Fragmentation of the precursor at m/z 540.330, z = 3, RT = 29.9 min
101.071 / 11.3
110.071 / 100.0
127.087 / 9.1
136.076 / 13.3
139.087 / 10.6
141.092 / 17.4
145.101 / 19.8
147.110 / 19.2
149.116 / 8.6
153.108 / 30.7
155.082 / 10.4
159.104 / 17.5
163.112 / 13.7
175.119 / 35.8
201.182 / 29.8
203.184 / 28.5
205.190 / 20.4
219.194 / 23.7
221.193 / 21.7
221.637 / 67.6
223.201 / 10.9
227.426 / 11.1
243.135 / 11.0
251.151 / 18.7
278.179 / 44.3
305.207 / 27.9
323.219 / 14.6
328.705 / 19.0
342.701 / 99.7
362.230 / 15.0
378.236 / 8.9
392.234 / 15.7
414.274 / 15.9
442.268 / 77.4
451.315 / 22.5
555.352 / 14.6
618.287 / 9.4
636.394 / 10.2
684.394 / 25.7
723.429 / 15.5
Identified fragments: 451.315 (y1 +K[iTRAQ8plex]), 636.394 (y3 +GQ), 723.429 (y4 +S), 442.268 (b1 +[iTRAQ8plex]-H), 221.637 (b1^2), 555.352 (b2 +L), 278.179 (b2^2), 684.394 (b3 +E), 342.701 (b3^2), 392.234 (b4^2 +V), 414.274 (a1), 243.135 (int(LE)), 101.071 (imm Q), 110.071 (imm H)
Peptide: [iTRAQ8plex]-HLEVISGQK[iTRAQ8plex] (very strong)
Mods: an iTRAQ 8-plex tag on the N-terminus and an iTRAQ 8-plex tag on K9
Monoisotopic mass: 1617.9664 Da
Explained intensity: 53%
Backbone bonds with an ion: 7 of 8
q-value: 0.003
Residues whose order the peaks leave open: G7-Q8

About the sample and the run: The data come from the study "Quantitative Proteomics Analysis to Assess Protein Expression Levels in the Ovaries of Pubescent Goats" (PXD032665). Material from Capra hircus was analysed. Recorded for this sample: strain: Anhui white goat; material: ovary; itraq mix: prepubertal and pubertal ovaries. Enzymatic digestion was performed using trypsin. Recorded on Q Exactive HF.